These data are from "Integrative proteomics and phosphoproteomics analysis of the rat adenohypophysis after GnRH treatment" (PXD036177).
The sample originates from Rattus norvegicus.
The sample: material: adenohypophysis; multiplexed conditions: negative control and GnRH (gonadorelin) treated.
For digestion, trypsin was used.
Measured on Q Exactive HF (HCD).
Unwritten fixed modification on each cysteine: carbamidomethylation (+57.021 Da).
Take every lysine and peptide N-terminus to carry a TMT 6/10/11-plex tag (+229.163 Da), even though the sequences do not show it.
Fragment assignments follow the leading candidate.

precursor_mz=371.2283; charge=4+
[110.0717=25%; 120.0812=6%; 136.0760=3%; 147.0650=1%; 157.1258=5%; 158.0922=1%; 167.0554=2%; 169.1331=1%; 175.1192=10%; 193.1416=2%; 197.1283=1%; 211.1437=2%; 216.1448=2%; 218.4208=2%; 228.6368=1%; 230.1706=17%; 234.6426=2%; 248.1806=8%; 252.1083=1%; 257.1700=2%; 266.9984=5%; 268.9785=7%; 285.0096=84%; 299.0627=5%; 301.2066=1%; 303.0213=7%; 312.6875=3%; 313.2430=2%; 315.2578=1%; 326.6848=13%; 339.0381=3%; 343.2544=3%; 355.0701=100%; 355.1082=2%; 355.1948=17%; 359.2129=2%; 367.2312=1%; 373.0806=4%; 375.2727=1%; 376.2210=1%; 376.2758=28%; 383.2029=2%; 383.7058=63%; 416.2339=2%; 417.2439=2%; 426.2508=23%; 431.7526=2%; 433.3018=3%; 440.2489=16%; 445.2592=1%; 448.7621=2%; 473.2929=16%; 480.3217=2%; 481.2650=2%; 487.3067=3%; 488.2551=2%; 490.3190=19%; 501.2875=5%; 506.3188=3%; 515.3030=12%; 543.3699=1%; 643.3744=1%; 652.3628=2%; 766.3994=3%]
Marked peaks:
- 376.2758: y(1) +K
- 490.3190: y(2) +N
- 359.2129: b(1) +E
- 416.2339: b(2) +G
- 515.3030: b(3) +V
- 652.3628: b(4) +H
- 326.6848: b(4)(2+)
- 355.1948: b(5)(2+) +G
- 766.3994: b(6) +G
- 383.7058: b(6)(2+)
- 440.2489: b(7)(2+) +L
- 473.2929: y(2)-NH3
- 487.3067: a(3)
- 252.1083: int(HGG)
- 110.0717: imm H
- 230.1706: whole tag
Best match: EGVHGGLINK
Assignment confidence: 0.99
Theoretical neutral mass: 1480.8768 Da | Mass error: +4.9 ppm | Explained intensity: 42% | Backbone bonds with an ion: 9 of 9 | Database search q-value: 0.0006 | Protein's organism: Rattus norvegicus | Observed mass: 1480.884 Da | Residues whose order the peaks leave open: none